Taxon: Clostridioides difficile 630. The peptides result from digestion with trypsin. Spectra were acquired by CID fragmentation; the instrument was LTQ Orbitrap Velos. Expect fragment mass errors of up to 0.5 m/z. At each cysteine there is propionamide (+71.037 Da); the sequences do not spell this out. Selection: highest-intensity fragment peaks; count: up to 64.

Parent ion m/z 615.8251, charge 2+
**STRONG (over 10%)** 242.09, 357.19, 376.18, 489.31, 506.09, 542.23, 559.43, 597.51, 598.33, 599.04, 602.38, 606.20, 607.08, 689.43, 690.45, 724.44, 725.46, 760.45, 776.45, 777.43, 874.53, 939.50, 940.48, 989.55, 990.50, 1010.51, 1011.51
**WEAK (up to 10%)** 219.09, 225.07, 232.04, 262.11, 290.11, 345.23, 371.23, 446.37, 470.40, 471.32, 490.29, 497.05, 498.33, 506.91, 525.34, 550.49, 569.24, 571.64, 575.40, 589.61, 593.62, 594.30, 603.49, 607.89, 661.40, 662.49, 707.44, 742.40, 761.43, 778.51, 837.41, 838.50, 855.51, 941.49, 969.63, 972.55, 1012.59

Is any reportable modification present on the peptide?
No, there is none to report.

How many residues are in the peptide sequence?
Its length is 11 residues.

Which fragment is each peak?
262.11 [y2], 376.18 [y3], 489.31 [y4], 602.38 [y5], 689.43 [y6], 345.23 [y6 2+], 760.45 [y7], 874.53 [y8], 989.55 [y9], 559.43 [y10 2+], 242.09 [b2], 357.19 [b3], 542.23 [b5], 742.40 [b7], 855.51 [b8], 969.63 [b9], 972.55 [y9-NH3], 550.49 [y10-H2O 2+], 225.07 [b2-NH3], 525.34 [b5-NH3], 724.44 [b7-H2O], 837.41 [b8-H2O], 838.50 [b8-NH3], 607.08 [precursor-H2O 2+], 490.29 [y4 isotope], 603.49 [y5 isotope], 690.45 [y6 isotope], 761.43 [y7 isotope], 990.50 [y9 isotope]

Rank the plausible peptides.
1. IQDNASILNSR	99%

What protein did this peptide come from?
MrfA-like Zn-binding domain-containing protein (CD630_31500, Q184Z0), residues 463 to 473.

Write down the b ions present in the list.
b2, b3, b5, b7, b8 and b9.

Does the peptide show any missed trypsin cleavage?
No.

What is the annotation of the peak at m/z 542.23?
Assignment for m/z 542.23: b5, i.e. the first 5 residues (IQDNA), charge 1+.